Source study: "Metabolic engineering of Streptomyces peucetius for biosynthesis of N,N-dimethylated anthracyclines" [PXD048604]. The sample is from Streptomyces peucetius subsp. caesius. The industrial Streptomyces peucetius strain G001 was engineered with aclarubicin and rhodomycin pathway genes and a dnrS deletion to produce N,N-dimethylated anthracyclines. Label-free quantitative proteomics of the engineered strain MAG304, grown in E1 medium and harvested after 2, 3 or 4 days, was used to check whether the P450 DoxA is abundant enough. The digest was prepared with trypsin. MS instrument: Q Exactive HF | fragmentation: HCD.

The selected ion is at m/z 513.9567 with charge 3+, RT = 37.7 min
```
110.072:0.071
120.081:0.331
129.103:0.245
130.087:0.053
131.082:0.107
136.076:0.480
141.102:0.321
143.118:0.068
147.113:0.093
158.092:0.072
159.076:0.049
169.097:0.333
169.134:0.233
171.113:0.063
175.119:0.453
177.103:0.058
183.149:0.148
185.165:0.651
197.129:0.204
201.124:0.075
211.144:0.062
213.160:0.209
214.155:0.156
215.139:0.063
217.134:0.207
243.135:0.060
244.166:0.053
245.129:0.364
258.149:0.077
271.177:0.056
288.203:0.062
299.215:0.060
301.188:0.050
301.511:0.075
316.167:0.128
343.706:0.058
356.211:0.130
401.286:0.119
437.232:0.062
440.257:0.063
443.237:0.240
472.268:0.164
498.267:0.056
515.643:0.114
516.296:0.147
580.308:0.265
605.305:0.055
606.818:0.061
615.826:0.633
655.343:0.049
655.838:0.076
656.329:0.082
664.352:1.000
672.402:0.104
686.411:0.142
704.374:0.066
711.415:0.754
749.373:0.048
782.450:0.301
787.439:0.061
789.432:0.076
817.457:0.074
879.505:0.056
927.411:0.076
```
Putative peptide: LVPATDRDAAELIR (0.99)
Elemental formula: C66H114N20O22
Calculated mass: 1538.8417 Da
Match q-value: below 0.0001
Protein's organism: Streptomyces peucetius
Neutral mass: 1538.848 Da
Assignments:
158.09	y1-NH3
175.12	y1
185.17	a2
213.16	b2
271.18	y2-NH3
288.20	y2
301.19	y5++
401.29	y3
443.24	y12+++
472.27	y8++
580.31	y10++
606.82	y11-H2O++
615.83	y11++
655.34	y12-H2O++
655.84	y12-NH3++
664.35	y12++
672.40	y6
787.44	y7
Probable second peptide in the scan: FPAPVPVGSR, 2+, precursor 513.79. Ions: b2 245.13, b3 316.17, y7 711.42, y8 782.45, y9 879.51